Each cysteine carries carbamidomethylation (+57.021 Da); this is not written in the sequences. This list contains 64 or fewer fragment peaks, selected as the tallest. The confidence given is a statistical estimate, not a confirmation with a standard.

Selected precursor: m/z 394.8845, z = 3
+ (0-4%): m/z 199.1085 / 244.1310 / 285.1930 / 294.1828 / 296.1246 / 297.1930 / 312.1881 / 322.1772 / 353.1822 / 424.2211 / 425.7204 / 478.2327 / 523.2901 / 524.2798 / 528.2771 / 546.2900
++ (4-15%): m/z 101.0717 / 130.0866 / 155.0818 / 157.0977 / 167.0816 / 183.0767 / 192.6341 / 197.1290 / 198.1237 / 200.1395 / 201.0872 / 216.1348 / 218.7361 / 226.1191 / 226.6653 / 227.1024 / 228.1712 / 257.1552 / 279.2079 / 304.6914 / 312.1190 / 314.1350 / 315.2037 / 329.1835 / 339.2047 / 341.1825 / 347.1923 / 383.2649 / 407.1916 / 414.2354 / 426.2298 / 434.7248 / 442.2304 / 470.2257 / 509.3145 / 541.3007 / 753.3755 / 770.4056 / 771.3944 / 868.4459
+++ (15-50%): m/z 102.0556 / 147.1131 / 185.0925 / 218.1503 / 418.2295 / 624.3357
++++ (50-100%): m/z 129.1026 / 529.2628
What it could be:
- VKSPELQ[-17.0265]AEAK (less likely)
Precursor neutral mass: 1181.632 Da
Identified fragments:
y1-H2O 129.1026
y5 529.2628
y2 218.1503
y1 147.1131
Imm-E 102.0556
y6-H2O 624.3357
internal SP 185.0925
y4 418.2295
y1-NH3 130.0866
internal Q[-17.0265]AE 312.1190
b2 228.1712
y3-H2O 329.1835
internal PE 227.1024
internal SPE 314.1350
internal SP-CO 157.0977
internal KSPE 442.2304
b3 315.2037
b5 541.3007
internal Q[-17.0265]A 183.0767
y2-H2O 200.1395
y7-H2O 753.3755
internal AE 201.0872
y8^2 434.7248
internal KS 216.1348
internal Q[-17.0265]A-CO 155.0818
internal SP-H2O 167.0816
y7 771.3944
y3 347.1923
internal KS-H2O 198.1237
y8 868.4459
b5-H2O 523.2901
internal SPE-H2O 296.1246
b3-H2O 297.1930
internal PE-CO 199.1085
y8-H2O^2 425.7204

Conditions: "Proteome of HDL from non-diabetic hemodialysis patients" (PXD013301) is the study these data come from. The sample comes from Homo sapiens. Cleavage enzyme: trypsin. Acquired on Q Exactive.